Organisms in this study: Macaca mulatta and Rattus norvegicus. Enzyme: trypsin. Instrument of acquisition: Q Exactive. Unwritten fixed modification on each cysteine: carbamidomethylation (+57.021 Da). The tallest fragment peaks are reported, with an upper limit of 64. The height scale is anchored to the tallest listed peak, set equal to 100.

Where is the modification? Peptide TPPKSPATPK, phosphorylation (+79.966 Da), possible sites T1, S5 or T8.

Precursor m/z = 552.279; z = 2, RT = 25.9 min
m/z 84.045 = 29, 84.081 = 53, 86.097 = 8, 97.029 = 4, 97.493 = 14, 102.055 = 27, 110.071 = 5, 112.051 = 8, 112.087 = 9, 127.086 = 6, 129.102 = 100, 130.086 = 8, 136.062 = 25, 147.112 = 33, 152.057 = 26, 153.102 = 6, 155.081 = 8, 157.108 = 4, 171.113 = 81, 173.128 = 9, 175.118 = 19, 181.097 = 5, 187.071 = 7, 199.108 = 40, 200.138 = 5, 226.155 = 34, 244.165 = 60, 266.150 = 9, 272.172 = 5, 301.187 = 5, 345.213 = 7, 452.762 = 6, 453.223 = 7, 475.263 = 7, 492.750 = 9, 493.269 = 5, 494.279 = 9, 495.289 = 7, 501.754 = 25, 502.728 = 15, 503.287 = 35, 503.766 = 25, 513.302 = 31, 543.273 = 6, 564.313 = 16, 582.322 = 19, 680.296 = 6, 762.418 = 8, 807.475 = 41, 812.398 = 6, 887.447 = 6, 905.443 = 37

y3 at 345.213 and y5 at 513.302 can be matched with the modification on S5, but not with it on T8. There is a fit between b2 at 199.108, y9(2+) at 501.754 and y8 at 905.443 and S5, and none between b2 at 199.108, y9(2+) at 501.754 and y8 at 905.443 and T1. The modification is placed on S5, which gives TPPKS[Phospho]PATPK.

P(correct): 0.99
Fragment ions:
* 84.081 = imm(K-NH3)
* 129.102 = y1-H2O
* 130.086 = y1-NH3
* 147.112 = y1
* 171.113 = a2
* 181.097 = b2-H2O
* 199.108 = b2
* 226.155 = y2-H2O
* 244.165 = y2
* 345.213 = y3
* 452.762 = y9-H3PO4(2+)
* 453.223 = y8(2+)
* 492.750 = y9-H2O(2+)
* 495.289 = y5-H2O
* 501.754 = y9(2+)
* 503.287 = parent-H3PO4(2+)
* 513.302 = y5
* 543.273 = parent-H2O(2+)
* 582.322 = y6-H3PO4
* 680.296 = y6
* 762.418 = b8-H3PO4
* 807.475 = y8-H3PO4
* 905.443 = y8